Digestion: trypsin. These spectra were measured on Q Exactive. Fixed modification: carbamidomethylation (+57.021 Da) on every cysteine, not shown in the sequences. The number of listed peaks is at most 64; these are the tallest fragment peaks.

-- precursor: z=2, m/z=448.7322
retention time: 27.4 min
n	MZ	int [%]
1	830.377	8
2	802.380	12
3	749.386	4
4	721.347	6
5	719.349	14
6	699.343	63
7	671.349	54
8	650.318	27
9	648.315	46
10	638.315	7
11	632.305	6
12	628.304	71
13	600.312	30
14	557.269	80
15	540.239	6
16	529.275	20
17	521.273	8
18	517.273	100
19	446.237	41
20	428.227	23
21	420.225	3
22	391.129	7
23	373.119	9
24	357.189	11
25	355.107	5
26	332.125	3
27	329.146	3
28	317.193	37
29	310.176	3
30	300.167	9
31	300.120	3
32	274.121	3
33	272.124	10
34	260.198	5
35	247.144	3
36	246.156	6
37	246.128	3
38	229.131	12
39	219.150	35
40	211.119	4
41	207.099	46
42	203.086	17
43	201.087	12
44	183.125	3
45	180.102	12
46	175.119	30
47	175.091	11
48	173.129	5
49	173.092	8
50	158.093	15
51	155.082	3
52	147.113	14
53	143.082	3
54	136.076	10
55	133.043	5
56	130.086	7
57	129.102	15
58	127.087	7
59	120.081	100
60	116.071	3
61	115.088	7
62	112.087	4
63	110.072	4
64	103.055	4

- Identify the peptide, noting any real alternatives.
  FVETCIK, 99%

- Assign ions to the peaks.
  imm F (120.081) | y1-H2O (129.102) | y1-NH3 (130.086) | imm C(cam) (133.043) | y1 (147.113) | a2 (219.150) | b2-H2O (229.131) | b2 (247.144) | y2 (260.198) | y3 (420.225) | y4 (521.273) | y5-H2O (632.305) | y5 (650.318) | y6 (749.386)
Further peaks fit a co-eluting peptide: RAEAEAAMAEAAR [z=3] - y1 (175.119) | y2 (246.156) | y3 (317.193) | b3 (357.189) | b4 (428.227) | y4 (446.237) | y5 (517.273) | b5 (557.269) | b6 (628.304) | y6 (648.315) | b7 (699.343) | y7 (719.349) | b8 (830.377)